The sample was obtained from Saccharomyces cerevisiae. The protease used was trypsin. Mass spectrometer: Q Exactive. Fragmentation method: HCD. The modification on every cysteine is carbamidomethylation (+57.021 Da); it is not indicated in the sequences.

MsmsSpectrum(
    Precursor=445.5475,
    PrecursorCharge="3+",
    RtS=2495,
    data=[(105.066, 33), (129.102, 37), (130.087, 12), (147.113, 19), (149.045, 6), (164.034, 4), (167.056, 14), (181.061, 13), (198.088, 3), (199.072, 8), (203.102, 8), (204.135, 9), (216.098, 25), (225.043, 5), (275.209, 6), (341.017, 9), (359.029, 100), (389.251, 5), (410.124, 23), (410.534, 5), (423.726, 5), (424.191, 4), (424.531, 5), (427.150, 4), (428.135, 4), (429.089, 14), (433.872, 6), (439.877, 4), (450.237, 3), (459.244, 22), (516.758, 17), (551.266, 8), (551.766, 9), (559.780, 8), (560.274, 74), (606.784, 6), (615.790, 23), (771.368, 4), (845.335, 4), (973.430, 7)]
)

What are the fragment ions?
147.113,y1 +K
275.209,y2 +K
389.251,y3 +N
423.726,y7(2+)
459.244,y8(2+) +A
516.758,y9(2+) +N[Deamidated]
560.274,y10(2+) +S
216.098,b2 +SQ
129.102,y1-H2O
130.087,y1-NH3
450.237,y8-H2O(2+)
551.266,y10-H2O(2+)
551.766,y10-NH3(2+)
615.790,y11-NH3(2+)
198.088,b2-H2O
199.072,b2-NH3
439.877,precursor-NH3(3+)

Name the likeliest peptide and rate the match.
SQSN[Deamidated]AADRDNKK
Confidence in the match: 0.99

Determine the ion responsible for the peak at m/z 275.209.
The peak at m/z 275.209 is y2: the last 2 residues (KK), charge 1+.